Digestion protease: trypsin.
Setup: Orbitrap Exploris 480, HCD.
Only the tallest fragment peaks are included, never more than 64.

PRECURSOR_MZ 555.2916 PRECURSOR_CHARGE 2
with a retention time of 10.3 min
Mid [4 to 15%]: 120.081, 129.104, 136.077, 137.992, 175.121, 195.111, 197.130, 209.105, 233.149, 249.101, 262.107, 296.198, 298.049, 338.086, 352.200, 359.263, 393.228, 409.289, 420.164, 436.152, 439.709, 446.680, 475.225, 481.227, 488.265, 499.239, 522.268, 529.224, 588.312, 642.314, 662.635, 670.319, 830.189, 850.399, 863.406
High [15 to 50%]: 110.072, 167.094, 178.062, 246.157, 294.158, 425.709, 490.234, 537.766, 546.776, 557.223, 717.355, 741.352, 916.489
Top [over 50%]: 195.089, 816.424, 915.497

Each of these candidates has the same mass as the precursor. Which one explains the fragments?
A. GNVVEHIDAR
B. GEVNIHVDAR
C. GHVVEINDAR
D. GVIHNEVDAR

Answer: C
Matched b and y ions stand at 2 for A, 2 for B, 11 for C and 2 for D.

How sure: 99%
Interpreted peaks: 195.089 b2 | 816.424 y7 | 915.497 y8 | 246.157 y2 | 294.158 b3 | 546.776 p-NH3++ | 717.355 y6 | 110.072 imm H | 167.094 a2 | 175.121 y1 | 588.312 y5 | 393.228 b4 | 522.268 b5 | 475.225 y4